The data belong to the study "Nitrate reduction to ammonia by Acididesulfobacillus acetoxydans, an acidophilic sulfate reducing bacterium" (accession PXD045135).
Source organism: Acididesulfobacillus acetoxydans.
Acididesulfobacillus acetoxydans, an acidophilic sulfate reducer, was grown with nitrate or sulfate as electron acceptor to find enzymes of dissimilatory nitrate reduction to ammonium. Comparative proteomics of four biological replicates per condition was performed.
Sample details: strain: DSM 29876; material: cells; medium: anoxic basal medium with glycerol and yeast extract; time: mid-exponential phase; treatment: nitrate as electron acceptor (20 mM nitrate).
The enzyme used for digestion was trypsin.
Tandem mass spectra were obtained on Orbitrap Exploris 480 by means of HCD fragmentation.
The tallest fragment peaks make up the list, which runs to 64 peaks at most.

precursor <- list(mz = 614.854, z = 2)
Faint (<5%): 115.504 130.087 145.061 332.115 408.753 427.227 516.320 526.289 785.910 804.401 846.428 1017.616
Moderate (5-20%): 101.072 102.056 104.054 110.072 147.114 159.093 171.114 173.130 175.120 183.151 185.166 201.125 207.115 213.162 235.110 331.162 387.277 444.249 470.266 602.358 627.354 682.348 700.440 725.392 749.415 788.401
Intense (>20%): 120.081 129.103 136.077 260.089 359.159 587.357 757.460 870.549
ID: SGDVIGIAEVLR, 99%
Theoretical neutral mass: 1227.6823 Da; Share of listed intensity explained: 57%; Backbone bonds with an ion: 9 of 11; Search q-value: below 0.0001; Protein's organism: Acididesulfobacillus acetoxydans; Measured neutral mass: 1227.693 Da
Labelled peaks: 102.056 imm(E) | 145.061 b2 | 171.114 int(IG) | 175.120 y1 | 185.166 int(VI-CO) | 213.162 int(VI) | 260.089 b3 | 331.162 a4 | 359.159 b4 | 387.277 y3 | 516.320 y4 | 587.357 y5 | 700.440 y6 | 757.460 y7 | 870.549 y8